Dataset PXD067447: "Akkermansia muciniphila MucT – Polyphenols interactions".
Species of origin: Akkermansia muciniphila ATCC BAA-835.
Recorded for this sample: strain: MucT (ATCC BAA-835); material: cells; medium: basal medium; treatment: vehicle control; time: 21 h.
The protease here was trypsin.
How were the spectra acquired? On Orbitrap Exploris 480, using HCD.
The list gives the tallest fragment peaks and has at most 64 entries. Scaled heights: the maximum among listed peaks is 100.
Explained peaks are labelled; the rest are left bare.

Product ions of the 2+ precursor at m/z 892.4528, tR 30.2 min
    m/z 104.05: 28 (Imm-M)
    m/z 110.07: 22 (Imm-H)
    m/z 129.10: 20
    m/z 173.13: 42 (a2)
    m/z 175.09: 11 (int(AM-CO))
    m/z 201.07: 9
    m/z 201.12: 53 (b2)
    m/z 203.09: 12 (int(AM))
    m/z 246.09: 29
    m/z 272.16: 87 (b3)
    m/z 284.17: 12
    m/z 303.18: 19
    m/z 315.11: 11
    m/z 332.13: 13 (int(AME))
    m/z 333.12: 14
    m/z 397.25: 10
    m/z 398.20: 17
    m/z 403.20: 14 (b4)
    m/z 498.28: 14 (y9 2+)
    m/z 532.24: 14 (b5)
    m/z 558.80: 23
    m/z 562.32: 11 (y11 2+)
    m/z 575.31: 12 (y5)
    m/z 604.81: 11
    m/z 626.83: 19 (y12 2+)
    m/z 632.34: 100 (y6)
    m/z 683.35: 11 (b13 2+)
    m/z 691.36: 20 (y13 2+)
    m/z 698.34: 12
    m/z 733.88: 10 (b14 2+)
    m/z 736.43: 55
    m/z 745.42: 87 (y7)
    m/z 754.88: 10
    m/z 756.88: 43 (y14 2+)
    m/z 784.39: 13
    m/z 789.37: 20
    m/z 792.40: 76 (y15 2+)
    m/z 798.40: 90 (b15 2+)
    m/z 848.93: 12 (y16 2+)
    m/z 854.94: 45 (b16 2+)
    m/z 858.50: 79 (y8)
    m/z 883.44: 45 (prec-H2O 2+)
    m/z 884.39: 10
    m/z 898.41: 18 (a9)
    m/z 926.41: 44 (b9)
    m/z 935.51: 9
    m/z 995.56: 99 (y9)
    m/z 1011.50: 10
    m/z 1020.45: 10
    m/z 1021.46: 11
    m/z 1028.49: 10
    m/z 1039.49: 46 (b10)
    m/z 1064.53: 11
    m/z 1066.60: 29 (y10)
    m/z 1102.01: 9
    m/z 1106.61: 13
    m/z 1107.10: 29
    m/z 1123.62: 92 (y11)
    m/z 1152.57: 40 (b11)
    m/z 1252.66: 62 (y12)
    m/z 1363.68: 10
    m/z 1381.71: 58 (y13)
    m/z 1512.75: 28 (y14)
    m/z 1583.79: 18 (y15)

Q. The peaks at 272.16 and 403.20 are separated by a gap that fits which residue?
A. The match is methionine (M): gap 131.04, residue mass 131.04.

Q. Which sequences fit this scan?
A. SLAMEEGAHLLGRTEIG (99%)

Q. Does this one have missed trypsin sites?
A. No cut occurred after R13, so the count is 1.

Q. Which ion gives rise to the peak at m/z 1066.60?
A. m/z 1066.60 is identified as y10, representing the last 10 residues (AHLLGRTEIG), charge 1+.

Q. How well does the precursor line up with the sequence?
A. Calculated m/z 892.4540 implies an error of -1.3 ppm.